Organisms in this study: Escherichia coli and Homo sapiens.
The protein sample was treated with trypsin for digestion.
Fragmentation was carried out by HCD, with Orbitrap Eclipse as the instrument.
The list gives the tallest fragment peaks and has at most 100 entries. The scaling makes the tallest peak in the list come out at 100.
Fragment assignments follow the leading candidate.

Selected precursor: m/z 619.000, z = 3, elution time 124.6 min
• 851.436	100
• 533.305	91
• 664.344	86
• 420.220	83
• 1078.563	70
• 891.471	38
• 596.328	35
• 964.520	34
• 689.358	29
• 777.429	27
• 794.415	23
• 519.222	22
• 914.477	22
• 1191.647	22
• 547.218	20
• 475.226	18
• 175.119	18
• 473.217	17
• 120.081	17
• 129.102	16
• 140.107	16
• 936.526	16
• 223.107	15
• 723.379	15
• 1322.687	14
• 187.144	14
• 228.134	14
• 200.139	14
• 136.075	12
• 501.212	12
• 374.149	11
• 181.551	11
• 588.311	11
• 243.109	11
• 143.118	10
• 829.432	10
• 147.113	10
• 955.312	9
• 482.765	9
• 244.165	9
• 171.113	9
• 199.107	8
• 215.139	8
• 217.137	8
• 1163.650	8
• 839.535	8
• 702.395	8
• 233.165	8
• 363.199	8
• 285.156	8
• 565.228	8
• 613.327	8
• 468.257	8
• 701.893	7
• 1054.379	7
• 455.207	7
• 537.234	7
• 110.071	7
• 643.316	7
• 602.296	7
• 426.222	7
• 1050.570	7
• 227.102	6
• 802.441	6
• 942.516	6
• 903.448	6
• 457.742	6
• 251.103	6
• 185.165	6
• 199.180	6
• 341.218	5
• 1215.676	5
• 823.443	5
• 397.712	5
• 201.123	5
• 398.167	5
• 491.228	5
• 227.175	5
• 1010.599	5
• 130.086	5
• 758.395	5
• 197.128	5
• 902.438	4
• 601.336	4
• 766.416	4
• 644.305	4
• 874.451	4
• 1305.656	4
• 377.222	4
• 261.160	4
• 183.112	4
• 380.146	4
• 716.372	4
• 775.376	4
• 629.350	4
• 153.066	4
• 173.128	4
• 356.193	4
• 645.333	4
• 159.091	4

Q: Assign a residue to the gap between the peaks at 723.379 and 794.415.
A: That is a gap of 71.036, so it matches alanine (A) (residue mass 71.037).

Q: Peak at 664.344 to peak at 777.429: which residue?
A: The difference is 113.085, which corresponds to leucine or isoleucine (L/I), residue mass 113.084.

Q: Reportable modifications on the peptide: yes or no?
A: Yes (cyclisation to pyroglutamate on the N-terminus).

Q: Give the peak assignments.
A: 175.119 is y1+ +R, 363.199 is y3+ +ST, 420.220 is y4+ +G, 533.305 is y5+ +I, 664.344 is y6+ +M, 777.429 is y7+ +L, 891.471 is y8+ +N, 468.257 is b4+, 723.379 is b7+ +PSA, 794.415 is b8+ +A, 397.712 is b8++, 851.436 is b9+ +G, 426.222 is b9++, 964.520 is b10+ +I, 482.765 is b10++, 1078.563 is b11+ +N, 1191.647 is b12+ +L, 596.328 is b12++, 1322.687 is b13+ +M, 874.451 is y8-NH3+, 1305.656 is b13-NH3+, 197.128 is a2+, 766.416 is a8+, 823.443 is a9+, 936.526 is a10+, 1050.570 is a11+, 1163.650 is a12+, 613.327 is precursor-NH3+++, 143.118 is int. GI-CO, 171.113 is int. GI, 173.128 is int. IS-CO, 183.112 is int. IS-H2O, 200.139 is int. IN-CO, 201.123 is int. IS, 228.134 is int. IN, 285.156 is int. GIN, 341.218 is int. INL, 356.193 is int. AGIN

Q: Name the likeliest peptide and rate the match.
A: (pyro)-QISRPSAAGINLMIGSTR - 99%

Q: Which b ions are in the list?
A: b4, b7, b8, b9, b10, b11, b12 and b13.

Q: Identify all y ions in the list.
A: y1, y3, y4, y5, y6, y7 and y8.

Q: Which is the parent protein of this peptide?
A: ATP-dependent RNA helicase A (DHX9, Q08211, Homo sapiens), residues 1137 to 1154.

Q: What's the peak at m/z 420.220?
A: The ion at m/z 420.220 is y4+, corresponding to the last 4 residues (GSTR), charge 1+.